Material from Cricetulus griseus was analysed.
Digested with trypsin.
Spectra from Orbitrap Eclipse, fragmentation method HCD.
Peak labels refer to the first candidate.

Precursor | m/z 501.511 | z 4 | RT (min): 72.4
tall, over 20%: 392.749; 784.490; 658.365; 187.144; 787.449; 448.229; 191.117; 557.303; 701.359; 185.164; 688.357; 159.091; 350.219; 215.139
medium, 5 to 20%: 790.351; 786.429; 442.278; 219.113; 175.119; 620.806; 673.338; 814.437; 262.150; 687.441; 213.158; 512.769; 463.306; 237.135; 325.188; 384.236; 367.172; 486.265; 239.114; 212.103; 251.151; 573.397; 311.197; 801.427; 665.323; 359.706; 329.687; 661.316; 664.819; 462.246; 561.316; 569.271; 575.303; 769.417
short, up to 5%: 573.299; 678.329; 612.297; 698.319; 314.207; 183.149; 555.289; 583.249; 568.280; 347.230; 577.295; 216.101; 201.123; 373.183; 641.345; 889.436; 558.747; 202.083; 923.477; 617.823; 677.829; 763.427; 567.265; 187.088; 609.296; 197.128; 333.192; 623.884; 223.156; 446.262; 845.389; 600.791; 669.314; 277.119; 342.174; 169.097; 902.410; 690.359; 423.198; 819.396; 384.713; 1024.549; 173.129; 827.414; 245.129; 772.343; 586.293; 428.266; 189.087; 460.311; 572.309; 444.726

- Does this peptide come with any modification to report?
  No, none.

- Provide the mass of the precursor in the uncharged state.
  Take the m/z, subtract 1.00728, multiply what remains by 4, and you get 2002.015 Da.

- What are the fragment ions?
  175.119 = y1 +R; 262.150 = y2 +S; 448.229 = y3 +W; 561.316 = y4 +L; 658.365 = y5 +P; 329.687 = y5^2; 786.429 = y6 +Q; 923.477 = y7 +H; 462.246 = y7^2; 1024.549 = y8 +T; 512.769 = y8^2; 577.295 = y9^2 +E; 620.806 = y10^2 +S; 677.829 = y11^2 +N; 827.414 = y13^2 +LW; 213.158 = b2 +LV; 350.219 = b3 +H; 463.306 = b4 +L; 325.188 = b5^2 +W; 763.427 = b6 +N; 609.296 = b10^2; 673.338 = b11^2 +Q; 245.129 = y2-17; 216.101 = y3-17^2; 641.345 = y5-17; 384.713 = y6-18^2; 568.280 = y9-18^2; 612.297 = y10-17^2; 669.314 = y11-17^2; 600.791 = b10-17^2; 664.819 = b11-17^2; 185.164 = a2; 367.172 = int. THQ; 159.091 = imm. W; 665.323 = b11-17^2 M+1; 678.329 = y11^2 M+1

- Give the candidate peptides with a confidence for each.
  LVHLWNSETHQPLWSR (confidence 99%)

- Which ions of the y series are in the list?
  y1, y2, y3, y4, y5, y6, y7, y8, y9, y10, y11 and y13.